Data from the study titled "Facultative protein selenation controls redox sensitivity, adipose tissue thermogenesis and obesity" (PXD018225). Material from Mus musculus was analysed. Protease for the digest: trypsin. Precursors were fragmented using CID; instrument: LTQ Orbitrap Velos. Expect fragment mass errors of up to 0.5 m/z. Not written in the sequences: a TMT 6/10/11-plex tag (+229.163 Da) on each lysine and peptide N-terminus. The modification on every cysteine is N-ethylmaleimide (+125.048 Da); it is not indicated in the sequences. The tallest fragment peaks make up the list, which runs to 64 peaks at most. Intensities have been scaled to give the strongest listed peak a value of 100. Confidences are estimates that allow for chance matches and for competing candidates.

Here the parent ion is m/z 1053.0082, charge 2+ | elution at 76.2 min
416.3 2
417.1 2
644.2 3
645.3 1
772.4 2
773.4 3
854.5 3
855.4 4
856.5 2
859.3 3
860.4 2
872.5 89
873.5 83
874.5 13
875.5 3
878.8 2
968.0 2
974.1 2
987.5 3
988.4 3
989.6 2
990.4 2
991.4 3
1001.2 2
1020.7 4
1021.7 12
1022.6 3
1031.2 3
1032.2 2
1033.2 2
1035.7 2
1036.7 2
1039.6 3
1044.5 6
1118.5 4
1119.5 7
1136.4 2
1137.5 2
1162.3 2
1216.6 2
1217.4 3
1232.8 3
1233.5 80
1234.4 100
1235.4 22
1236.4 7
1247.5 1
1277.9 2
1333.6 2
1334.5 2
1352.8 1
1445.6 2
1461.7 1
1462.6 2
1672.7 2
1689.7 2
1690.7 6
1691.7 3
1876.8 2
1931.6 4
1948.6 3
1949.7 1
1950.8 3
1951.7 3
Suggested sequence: WCQSMQDPSASLLER
Confidence: 99%
Other possibilities: -
Molecular formula: C87[13C]4H142N23[15N]O29S2; Monoisotopic mass: 2103.9921 Da; Precursor mass error: +4.7 ppm; Bond coverage: 7 of 14; Protein match: Peroxisomal carnitine O-octanoyltransferase (Crot, Q9DC50); Order not shown by the fragments: P8-R15
Annotation: 872.5 y8, 987.5 y9, 416.3 b1, 644.2 b2, 772.4 b3, 859.3 b4, 990.4 b5, 1118.5 b6, 1233.5 b7, 854.5 y8-18, 855.4 y8-17, 1216.6 b7-17, 645.3 b2+i, 856.5 y8-17+i, 860.4 b4+i